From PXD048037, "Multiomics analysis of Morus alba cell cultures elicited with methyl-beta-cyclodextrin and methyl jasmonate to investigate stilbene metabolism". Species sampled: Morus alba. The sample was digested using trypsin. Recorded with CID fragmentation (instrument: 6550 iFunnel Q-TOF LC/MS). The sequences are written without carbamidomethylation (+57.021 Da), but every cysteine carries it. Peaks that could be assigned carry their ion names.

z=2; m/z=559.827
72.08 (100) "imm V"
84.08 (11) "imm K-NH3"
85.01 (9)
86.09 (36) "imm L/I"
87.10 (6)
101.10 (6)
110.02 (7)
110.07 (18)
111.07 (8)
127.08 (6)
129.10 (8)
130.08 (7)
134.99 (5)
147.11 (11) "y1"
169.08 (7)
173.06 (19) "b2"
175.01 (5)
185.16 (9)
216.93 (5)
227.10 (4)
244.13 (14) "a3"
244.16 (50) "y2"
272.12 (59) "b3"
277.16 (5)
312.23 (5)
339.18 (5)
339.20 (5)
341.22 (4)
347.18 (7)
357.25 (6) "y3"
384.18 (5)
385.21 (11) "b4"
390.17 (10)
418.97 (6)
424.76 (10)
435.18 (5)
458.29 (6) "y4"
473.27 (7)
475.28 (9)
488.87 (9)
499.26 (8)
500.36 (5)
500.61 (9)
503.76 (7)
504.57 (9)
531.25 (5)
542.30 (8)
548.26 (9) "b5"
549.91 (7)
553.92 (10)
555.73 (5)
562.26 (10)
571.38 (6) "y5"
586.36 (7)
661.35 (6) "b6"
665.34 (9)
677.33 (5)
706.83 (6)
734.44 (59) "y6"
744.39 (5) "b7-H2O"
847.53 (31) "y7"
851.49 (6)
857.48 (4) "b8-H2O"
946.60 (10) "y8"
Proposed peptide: DGVLYITIPK
ID confidence: confident
Modifications: none; Elemental formula: C53H87N11O15; Calculated mass: 1117.6383 Da; Bonds covered: 8 of 9; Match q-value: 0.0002; Measured neutral mass: 1117.639 Da; Order taken from the database: D1-G2